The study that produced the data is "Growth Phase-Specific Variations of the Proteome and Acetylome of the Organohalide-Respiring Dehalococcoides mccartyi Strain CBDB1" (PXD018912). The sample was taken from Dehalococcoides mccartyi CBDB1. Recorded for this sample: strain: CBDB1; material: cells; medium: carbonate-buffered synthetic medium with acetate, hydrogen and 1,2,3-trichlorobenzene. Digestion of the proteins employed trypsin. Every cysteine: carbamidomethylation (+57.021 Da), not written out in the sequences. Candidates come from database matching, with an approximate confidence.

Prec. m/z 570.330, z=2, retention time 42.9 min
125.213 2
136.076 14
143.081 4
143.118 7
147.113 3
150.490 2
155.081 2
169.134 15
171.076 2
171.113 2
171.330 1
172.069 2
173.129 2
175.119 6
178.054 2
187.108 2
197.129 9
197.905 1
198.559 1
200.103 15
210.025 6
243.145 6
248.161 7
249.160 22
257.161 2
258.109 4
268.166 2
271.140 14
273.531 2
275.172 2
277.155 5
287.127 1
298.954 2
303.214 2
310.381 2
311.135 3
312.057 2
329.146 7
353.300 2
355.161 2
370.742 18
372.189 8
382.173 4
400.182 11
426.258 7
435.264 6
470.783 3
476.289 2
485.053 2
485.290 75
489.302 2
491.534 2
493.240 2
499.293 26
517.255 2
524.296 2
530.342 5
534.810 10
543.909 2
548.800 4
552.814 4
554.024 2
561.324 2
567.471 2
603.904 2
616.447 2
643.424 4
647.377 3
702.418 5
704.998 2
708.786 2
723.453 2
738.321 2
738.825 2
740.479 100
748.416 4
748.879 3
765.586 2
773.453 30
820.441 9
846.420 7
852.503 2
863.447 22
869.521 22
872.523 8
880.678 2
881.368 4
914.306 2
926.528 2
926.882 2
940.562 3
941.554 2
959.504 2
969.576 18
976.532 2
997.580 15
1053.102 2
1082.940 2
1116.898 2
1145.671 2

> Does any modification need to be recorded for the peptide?
The answer is no.

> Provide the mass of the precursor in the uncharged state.
1138.645 Da, calculated as (m/z − 1.00728) × 2.

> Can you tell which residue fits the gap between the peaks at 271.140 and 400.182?
Peak-to-peak difference 129.042; matches glutamate (E), residue mass 129.043.

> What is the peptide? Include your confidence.
1. AAGAEPINLKR [confident, 99%]

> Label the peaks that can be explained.
740.479 = y6; 499.293 = y9^2+; 869.521 = y7; 370.742 = y6^2+; 997.580 = y9; 200.103 = b3; 271.140 = b4; 400.182 = b5; 534.810 = y10^2+; 372.189 = a5; 426.258 = y7-H2O^2+; 329.146 = AGAE internal; 243.145 = a4; 435.264 = y7^2+; 175.119 = y1; 530.342 = y4; 143.081 = b2; 258.109 = GAE internal; 643.424 = y5; 382.173 = b5-H2O; 940.562 = y8; 470.783 = y8^2+; 303.214 = y2; 355.161 = GAEP internal; 852.503 = y7-NH3; 561.324 = precursor-H2O^2+; 723.453 = y6-NH3

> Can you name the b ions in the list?
b2, b3, b4 and b5.

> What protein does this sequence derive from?
Chaperonin GroEL (groEL, Q3ZYW8), residues 107 to 117.